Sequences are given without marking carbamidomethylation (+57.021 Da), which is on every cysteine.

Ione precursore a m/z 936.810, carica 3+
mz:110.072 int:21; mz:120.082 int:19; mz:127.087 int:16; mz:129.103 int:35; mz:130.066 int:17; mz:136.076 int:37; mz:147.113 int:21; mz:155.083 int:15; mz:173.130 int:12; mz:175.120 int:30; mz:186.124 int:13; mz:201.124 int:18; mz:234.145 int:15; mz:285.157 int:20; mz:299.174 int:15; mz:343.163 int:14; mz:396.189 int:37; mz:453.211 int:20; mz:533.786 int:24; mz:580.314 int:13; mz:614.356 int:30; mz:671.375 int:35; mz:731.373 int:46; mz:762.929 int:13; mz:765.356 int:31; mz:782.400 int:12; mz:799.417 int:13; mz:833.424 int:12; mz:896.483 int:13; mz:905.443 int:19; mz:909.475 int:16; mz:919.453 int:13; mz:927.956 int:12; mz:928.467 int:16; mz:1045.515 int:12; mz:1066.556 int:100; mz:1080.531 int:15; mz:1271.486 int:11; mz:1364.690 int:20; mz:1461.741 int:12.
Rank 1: QGLLQGMAYTVQGPP(+15.99)GQP(+15.99)GPQGPP(+15.99)GISK (35%)
Labelled peaks: {"147.113": "y1", "234.145": "y2", "614.356": "y6", "671.375": "y7", "896.483": "y9", "1066.556": "y11", "533.786": "y11^2", "1364.690": "y14", "1461.741": "y15", "731.373": "y15^2", "299.174": "b3", "799.417": "b8", "129.103": "y1-18", "580.314": "b6-17", "782.400": "b8-17", "1045.515": "b10-18", "127.087": "GP-28 internal", "155.083": "GP internal", "173.130": "TV-28 internal", "201.124": "TV internal", "285.157": "VQG internal", "396.189": "QGPP(+15.99) internal", "453.211": "P(+15.99)GPQG internal", "136.076": "immonium Y"}

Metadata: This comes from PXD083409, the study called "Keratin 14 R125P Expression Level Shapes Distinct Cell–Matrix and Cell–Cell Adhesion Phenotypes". The analysed material came from Homo sapiens. Conditions of this sample: material: integrin adhesion complexes from keratinocytes; time: 72 h culture; extract: DTBP-crosslinked integrin adhesion complex isolation, in-gel trypsin digestion. Digest: trypsin. Instrument = Q Exactive HF.